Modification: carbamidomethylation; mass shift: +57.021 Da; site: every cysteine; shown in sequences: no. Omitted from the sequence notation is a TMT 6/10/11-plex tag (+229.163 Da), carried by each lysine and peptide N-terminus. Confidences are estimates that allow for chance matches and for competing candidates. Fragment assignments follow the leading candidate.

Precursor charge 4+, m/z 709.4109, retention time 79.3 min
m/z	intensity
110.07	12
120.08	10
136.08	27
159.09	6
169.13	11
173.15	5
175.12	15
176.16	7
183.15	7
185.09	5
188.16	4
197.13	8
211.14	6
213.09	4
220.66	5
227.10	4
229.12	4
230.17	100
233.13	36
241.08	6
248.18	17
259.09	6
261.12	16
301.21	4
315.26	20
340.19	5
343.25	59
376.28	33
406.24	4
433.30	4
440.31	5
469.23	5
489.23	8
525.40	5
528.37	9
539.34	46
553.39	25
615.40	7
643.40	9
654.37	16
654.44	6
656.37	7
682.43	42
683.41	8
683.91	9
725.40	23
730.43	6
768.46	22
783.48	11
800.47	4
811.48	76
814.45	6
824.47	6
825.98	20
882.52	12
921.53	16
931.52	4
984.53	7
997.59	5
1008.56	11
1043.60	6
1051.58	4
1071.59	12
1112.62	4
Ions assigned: Y immonium (136.08); int(PV-CO) (169.13); int(PL-CO) (183.15); int(SP) (185.09); int(PV) (197.13); int(PL) (211.14); int(EP) (227.10); int(LD) (229.12); whole tag (230.17); int(PY-CO) (233.13); int(EE-H2O) (241.08); int(EE) (259.09); int(PY) (261.12); a1+ (315.26); int(PLE) (340.19); b1+ (343.25); y1+ (376.28); b2+ (440.31); int(PLEE) (469.23); int(PYLD) (489.23); a3+ (525.40); int(GLK) (528.37); y2+ (539.34); b3+ (553.39); int(GLKS) (615.40); int(DGLK) (643.40); y3+ (654.37); a4+ (654.44); b4+ (682.43); y8++ (683.41); y8++ isotope (683.91); y4+ (725.40); y10++ (768.46); a5+ (783.48); b5+ (811.48); y5+ (824.47); y11++ (825.98); y12++ (882.52); y6+ (921.53); y7+ (1008.56); a7+ (1043.60); b7+ (1071.59)
Leading candidate: LPLEEPYLDGLKSPVADYK
Match confidence: very strong
Modifications: only the fixed ones
Calculated mass: 2833.6086 Da
Error: +2.1 ppm
Matched intensity: 84%
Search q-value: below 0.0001
Precursor neutral mass: 2833.614 Da

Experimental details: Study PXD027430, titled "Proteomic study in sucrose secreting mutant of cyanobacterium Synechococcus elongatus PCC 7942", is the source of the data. Sample origin: Synechococcus elongatus PCC 7942 = FACHB-805. Sample conditions: strain: PCC 7942. The peptides result from digestion with trypsin. The instrument was Q Exactive HF.